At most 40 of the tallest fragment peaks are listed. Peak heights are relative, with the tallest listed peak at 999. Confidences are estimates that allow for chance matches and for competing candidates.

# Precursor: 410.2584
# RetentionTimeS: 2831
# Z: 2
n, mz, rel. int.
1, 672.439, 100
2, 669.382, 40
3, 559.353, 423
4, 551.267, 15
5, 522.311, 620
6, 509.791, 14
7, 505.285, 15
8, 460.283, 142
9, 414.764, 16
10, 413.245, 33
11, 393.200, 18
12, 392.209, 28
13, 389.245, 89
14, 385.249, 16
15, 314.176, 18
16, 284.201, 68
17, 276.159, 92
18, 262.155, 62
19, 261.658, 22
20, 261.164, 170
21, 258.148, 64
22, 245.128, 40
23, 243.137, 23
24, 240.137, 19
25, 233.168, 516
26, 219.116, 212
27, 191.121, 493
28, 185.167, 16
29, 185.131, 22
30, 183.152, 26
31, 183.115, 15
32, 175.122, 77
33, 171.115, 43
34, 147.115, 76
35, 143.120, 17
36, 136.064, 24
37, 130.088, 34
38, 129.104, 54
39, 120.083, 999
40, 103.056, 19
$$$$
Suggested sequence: FLVALEK
Match confidence: low
Runners-up: FLVAIEK (very low)
Leucine and isoleucine cannot be told apart here.
Neutral mass: 818.502 Da
Annotated peaks for the first candidate: 147.115 y1; 276.159 y2; 389.245 y3; 460.283 y4; 559.353 y5; 672.439 y6; 261.164 b2; 129.104 y1-H2O; 130.088 y1-NH3; 258.148 y2-H2O; 233.168 a2; 143.120 int(VA-CO); 171.115 int(VA); 185.131 int(AL); 243.137 int(LE); 284.201 int(LVA); 314.176 int(ALE); 413.245 int(VALE); 120.083 imm. F

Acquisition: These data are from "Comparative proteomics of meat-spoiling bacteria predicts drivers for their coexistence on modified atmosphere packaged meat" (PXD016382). Sample conditions: material: bacterial cells; medium: meat simulation medium; time: exponential growth phase. The peptides result from digestion with trypsin. The instrument in this experiment was Q Exactive HF-X; ions were fragmented by HCD.